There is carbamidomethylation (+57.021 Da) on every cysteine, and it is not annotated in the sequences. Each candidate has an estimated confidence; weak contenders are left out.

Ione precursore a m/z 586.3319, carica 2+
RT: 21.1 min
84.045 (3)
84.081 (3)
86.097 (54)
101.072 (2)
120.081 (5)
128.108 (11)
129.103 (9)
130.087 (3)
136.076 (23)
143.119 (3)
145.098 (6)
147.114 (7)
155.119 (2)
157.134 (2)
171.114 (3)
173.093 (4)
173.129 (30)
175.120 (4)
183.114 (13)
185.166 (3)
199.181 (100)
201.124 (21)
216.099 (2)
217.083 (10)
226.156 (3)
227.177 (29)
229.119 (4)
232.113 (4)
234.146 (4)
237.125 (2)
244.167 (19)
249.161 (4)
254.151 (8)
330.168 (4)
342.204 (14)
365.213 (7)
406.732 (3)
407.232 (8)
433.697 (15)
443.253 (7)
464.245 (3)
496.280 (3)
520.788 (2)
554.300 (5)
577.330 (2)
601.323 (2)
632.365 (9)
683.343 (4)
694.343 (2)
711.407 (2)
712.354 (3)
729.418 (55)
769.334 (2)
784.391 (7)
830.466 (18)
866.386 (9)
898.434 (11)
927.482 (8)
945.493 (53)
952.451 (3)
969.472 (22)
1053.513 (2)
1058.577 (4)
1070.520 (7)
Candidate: IIDTPPSTISK
ID confidence: 99%
Mods: none | Theoretical neutral mass: 1170.6496 Da | Explained intensity: 69% | Cleavages seen: 7 of 10 | Observed mass: 1170.649 Da | Order not shown by the fragments: P6-I9
Peaks accounted for: [(199.181, "a2"), (729.418, "y7"), (86.097, "imm. L/I"), (945.493, "y9"), (173.129, "internal-IS-CO"), (227.177, "b2"), (201.124, "internal-IS"), (830.466, "y8"), (342.204, "b3"), (183.114, "internal-IS-H2O"), (217.083, "internal-DT"), (129.103, "y1-H2O"), (632.365, "y6"), (927.482, "y9-H2O"), (443.253, "b4"), (147.114, "y1"), (365.213, "y7^2"), (1058.577, "y10"), (330.168, "internal-IDT"), (234.146, "y2"), (229.119, "internal-ID"), (84.081, "imm. K-NH3"), (130.087, "y1-NH3"), (464.245, "y9-H2O^2"), (406.732, "y8-H2O^2"), (496.280, "internal-PPSTI"), (711.407, "y7-H2O"), (577.330, "precursor-H2O^2"), (520.788, "y10-H2O^2")]

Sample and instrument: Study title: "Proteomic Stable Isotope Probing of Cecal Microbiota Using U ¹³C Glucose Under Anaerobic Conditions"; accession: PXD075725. Sample conditions: organism: mouse cecal microbiota; treatment: 100% U-13C glucose labelling; medium: deoxygenated M9 medium with 0.3 g/L sodium thioglycolate; setting: anaerobic incubation. The digestion used trypsin. Spectra from Orbitrap Fusion Lumos, fragmentation method HCD.